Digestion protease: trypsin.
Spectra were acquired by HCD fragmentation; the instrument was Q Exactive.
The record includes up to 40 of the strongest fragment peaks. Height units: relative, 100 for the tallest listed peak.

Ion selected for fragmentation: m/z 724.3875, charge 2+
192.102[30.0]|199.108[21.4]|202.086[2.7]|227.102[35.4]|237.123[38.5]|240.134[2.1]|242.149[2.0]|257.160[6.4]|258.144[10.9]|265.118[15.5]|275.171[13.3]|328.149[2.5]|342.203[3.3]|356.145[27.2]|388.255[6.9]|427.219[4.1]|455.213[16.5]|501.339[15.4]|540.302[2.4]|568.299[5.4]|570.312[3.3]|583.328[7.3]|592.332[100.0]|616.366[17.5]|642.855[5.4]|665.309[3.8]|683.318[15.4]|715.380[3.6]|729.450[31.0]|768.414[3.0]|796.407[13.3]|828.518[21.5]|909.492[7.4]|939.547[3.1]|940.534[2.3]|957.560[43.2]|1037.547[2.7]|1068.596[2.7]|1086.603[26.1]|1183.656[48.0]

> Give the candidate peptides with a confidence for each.
YTPEEVLDLIQK
Estimated confidence: confident

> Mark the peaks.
{"y2": 275.171, "y3": 388.255, "y4": 501.339, "y5": 616.366, "y6": 729.450, "y7": 828.518, "y8": 957.560, "y9": 1086.603, "y10": 1183.656, "y10++": 592.332, "y11++": 642.855, "b2": 265.118, "y2-H2O": 257.160, "y2-NH3": 258.144, "y8-H2O": 939.547, "y8-NH3": 940.534, "y9-H2O": 1068.596, "y10-H2O++": 583.328, "a2": 237.123, "p-H2O++": 715.380, "internal TP": 199.108, "internal PE": 227.102, "internal IQ": 242.149, "internal TPE": 328.149, "internal EVL": 342.203, "internal PEE": 356.145, "internal PEEV": 455.213, "internal PEEVL": 568.299}

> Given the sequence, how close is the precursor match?
Error -0.1 ppm vs. calculated m/z 724.3876.